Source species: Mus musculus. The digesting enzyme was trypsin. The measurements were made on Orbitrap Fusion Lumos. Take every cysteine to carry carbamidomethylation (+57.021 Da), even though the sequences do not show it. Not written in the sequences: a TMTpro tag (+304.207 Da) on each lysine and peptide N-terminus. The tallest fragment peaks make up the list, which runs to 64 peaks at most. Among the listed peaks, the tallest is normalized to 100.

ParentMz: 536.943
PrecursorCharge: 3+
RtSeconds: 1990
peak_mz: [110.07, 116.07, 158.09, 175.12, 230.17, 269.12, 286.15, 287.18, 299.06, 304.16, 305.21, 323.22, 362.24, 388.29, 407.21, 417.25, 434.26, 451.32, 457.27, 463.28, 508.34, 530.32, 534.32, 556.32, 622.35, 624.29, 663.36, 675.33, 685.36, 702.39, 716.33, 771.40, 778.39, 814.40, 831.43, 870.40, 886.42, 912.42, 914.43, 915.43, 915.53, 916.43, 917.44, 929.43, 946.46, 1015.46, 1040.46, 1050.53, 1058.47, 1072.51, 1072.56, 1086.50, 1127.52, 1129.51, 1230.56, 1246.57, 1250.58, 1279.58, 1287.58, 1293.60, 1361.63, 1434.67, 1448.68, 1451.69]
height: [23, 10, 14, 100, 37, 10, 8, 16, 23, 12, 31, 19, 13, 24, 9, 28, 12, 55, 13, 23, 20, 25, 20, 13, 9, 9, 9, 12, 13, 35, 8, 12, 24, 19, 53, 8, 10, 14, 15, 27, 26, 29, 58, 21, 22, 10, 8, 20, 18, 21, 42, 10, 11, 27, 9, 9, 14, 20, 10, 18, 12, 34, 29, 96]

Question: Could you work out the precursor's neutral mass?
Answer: 1607.807 Da, where the mass equals 3 times (m/z − 1.00728).

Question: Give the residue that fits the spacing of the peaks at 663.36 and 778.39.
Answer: With a residue mass of 115.03, aspartate (D) matches the gap of 115.03.

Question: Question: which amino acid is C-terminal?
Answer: That is arginine (R).

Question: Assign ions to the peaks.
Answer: y1-NH3 158.09, y1 175.12, y2-H2O 286.15, y4(2+) 287.18, y2 304.16, whole tag 305.21, b1 362.24, y6-H2O(2+) 407.21, y3 417.25, b2 463.28, b3 534.32, y4-NH3 556.32, y10(2+) 624.29, b4 663.36, y5-NH3 685.36, y5 702.39, b5 778.39, y6-NH3 814.40, y6 831.43, y7-NH3 929.43, y7 946.46, y8-NH3 1058.47, y9-NH3 1129.51, y10-NH3 1230.56

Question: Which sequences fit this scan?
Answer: GTAEDEERLER - high

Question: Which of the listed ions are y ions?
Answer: y1, y2, y3, y4, y5, y6, y7 and y10.